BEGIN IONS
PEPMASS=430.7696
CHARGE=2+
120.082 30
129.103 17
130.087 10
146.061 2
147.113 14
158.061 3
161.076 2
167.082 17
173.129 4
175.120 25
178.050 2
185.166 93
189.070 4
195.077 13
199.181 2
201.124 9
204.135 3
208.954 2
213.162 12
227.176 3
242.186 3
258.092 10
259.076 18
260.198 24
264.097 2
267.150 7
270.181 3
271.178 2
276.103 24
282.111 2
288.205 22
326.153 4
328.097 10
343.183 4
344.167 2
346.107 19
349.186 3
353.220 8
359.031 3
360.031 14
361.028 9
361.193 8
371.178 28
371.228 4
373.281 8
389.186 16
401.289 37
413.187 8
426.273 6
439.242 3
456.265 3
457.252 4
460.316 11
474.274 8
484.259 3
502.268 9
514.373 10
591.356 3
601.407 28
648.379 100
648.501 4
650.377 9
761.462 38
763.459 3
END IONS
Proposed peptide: VLGMSLLK
Confidence: confident
Chemical formula: C39H73N9O10S | Calculated monoisotopic mass: 859.5201 Da | Error: +5.3 ppm | Share of listed intensity explained: 47% | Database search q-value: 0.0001 | Observed mass: 859.525 Da | Order taken from the database: none
Ions assigned: 129.103 [y1-H2O] | 130.087 [y1-NH3] | 147.113 [y1] | 185.166 [a2] | 213.162 [b2] | 242.186 [a3] | 258.092 [int GMS-H2O] | 260.198 [y2] | 270.181 [b3] | 276.103 [int GMS] | 373.281 [y3] | 389.186 [int LGMS] | 460.316 [y4] | 591.356 [y5] | 648.379 [y6] | 761.462 [y7]

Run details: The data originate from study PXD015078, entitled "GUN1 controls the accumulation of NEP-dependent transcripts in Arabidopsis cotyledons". Species of origin: Arabidopsis thaliana. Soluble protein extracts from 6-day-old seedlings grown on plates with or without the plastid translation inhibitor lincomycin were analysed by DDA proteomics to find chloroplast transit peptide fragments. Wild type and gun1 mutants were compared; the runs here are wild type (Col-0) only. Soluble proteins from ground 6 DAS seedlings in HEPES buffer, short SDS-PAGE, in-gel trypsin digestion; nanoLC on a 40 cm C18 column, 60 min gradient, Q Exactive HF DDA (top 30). Experimental condition: strain: Col-0; genotype: wild type; material: seedlings (cotyledons); treatment: lincomycin; time: 6 days after sowing; extract: soluble protein fraction. Enzyme used for proteolysis: trypsin.